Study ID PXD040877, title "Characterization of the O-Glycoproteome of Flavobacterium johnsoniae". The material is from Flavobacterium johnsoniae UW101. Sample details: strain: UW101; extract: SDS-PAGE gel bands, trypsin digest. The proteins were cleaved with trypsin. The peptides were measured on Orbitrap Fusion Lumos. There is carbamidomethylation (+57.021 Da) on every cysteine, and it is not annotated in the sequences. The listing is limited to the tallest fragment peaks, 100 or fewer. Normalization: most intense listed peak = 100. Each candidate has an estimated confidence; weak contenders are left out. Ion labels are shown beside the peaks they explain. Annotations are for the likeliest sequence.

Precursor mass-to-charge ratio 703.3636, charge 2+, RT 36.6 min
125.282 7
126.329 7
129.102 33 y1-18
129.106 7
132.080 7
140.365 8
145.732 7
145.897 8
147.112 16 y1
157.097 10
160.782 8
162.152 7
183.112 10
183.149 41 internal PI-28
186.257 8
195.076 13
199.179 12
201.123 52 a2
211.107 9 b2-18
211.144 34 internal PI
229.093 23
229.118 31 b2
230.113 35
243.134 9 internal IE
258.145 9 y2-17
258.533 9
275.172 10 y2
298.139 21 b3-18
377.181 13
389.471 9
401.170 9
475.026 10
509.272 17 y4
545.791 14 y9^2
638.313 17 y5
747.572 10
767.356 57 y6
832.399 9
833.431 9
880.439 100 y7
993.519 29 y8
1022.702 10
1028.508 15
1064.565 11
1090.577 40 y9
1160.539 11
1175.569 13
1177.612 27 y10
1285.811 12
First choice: EVSPIIEEYAQK
Probability correct: 0.99
PTMs: none
Theoretical neutral mass: 1404.7137 Da
Precursor mass error: -0.7 ppm
Bond coverage: 9 of 11
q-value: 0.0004
Protein match: glutaryl-CoA dehydrogenase (ETF) (Fjoh_1290, A5FKE5)
Position in protein: 36-47
Taxon: Flavobacterium johnsoniae
Observed mass: 1404.713 Da